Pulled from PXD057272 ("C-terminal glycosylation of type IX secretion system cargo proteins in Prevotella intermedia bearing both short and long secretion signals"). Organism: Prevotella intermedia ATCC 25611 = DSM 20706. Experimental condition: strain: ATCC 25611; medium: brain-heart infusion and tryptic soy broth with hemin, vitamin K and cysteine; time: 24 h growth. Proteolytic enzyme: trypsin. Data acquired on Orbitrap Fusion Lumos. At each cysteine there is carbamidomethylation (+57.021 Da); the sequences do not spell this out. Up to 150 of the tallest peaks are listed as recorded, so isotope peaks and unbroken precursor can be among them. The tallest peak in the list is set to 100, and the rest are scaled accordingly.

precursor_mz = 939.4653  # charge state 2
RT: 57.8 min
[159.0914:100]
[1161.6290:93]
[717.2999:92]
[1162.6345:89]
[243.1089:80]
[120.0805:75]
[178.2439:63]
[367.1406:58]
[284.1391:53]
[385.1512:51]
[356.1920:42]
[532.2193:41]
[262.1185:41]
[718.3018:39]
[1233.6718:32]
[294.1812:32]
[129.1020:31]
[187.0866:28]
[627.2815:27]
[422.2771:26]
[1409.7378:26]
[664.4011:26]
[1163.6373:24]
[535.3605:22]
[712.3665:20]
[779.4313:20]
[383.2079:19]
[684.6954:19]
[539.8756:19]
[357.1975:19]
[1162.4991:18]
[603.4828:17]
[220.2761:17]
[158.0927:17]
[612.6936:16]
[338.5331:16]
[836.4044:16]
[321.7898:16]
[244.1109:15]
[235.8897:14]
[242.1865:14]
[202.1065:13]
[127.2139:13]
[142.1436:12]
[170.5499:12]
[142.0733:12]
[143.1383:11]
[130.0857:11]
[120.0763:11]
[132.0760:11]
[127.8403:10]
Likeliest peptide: [Glu->pyro-Glu]-ESWFNAPWVDELKFK (confidence 75%) or anything else (confidence 25%)
Interpreted peaks: 294.1812 y2, 422.2771 y3, 535.3605 y4, 664.4011 y5, 779.4313 y6, 1161.6290 y9, 385.1512 b3, 532.2193 b4, 717.2999 b6, 129.1020 y1-H2O, 130.0857 y1-NH3, 367.1406 b3-H2O, 242.1865 internal-LK, 262.1185 internal-FN, 284.1391 internal-PW, 383.2079 internal-PWV, 627.2815 internal-PWVDE, 120.0805 immonium F, 159.0914 immonium W, 718.3018 b6 iso1, 1162.6345 y9 iso1, 1163.6373 y9 iso2